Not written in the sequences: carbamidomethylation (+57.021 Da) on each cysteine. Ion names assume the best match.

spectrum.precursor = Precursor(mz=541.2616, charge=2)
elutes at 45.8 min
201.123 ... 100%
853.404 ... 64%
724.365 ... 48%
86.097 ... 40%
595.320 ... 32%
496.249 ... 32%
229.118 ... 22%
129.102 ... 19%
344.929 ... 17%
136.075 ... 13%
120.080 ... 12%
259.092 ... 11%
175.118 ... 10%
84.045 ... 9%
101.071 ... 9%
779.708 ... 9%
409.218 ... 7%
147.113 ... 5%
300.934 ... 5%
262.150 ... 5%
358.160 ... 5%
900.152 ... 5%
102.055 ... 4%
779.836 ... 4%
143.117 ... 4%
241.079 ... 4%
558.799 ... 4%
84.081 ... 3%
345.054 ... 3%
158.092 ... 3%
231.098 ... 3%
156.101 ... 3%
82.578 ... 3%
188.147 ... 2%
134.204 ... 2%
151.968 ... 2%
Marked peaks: a(2) 201.12; y(7) 853.40; y(6) 724.37; immonium L/I 86.10; y(5) 595.32; y(4) 496.25; b(2) 229.12; immonium F 120.08; internal-EE 259.09; y(1) 175.12; immonium E-H2O 84.05; y(3) 409.22; y(2) 262.15; b(3) 358.16; immonium E 102.06; y(1)-NH3 158.09; internal-EE-CO 231.10
Top hit: DIEEVSFSR - 0.99
PTMs: none
Share of listed intensity explained: 78%
Backbone bonds with an ion: 7 of 8
Measured neutral mass: 1080.509 Da
Order not fixed by the main ion series: D1-I2

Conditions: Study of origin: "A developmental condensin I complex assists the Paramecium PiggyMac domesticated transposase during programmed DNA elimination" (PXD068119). The analysed material came from Paramecium tetraurelia. Protein cleavage by trypsin. The data come from timsTOF Pro 2.